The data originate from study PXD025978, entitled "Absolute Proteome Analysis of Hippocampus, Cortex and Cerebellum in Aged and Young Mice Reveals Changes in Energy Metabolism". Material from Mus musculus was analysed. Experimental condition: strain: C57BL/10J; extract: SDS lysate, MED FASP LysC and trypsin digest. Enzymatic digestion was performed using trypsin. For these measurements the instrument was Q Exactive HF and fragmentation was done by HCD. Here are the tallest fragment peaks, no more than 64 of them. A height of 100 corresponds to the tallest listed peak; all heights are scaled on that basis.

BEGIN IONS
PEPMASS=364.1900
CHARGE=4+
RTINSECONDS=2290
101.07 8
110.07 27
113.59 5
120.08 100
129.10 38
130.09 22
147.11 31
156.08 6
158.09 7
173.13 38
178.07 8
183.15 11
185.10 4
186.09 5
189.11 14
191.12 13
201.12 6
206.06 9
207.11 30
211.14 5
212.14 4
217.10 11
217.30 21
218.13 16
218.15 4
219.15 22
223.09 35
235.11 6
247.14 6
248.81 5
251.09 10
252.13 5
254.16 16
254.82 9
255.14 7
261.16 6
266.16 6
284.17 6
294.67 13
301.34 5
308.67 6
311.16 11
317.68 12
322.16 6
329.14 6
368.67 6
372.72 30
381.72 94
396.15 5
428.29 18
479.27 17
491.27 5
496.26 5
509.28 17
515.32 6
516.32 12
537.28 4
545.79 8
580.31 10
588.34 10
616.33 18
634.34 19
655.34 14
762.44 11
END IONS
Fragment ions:
* 147.11 = y1 +K
* 284.17 = y2 +H
* 509.28 = y4 +PQ
* 255.14 = y4++
* 762.44 = y6 +PR
* 381.72 = y6++
* 254.82 = y6+++
* 496.26 = y8++ +ND
* 545.79 = y9++ +V
* 217.10 = b2 +IC
* 129.10 = y1-H2O
* 130.09 = y1-NH3
* 266.16 = y2-H2O
* 189.11 = a2
* 329.14 = VND internal
* 479.27 = PRPQ internal
* 616.33 = PRPQH internal
* 101.07 = imm. Q
* 110.07 = imm. H
* 120.08 = imm. F
Likeliest peptide: ICFVNDPRPQHK
Probability correct: 99%
PTMs: none
Formula: C64H100N20O17S
Share of listed intensity explained: 48%
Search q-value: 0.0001
Protein: Bleomycin hydrolase (Blmh, Q8R016)
Species: Mus musculus
Residues the ladder does not order: I1-C2, N5-D6, P7-R8, P9-Q10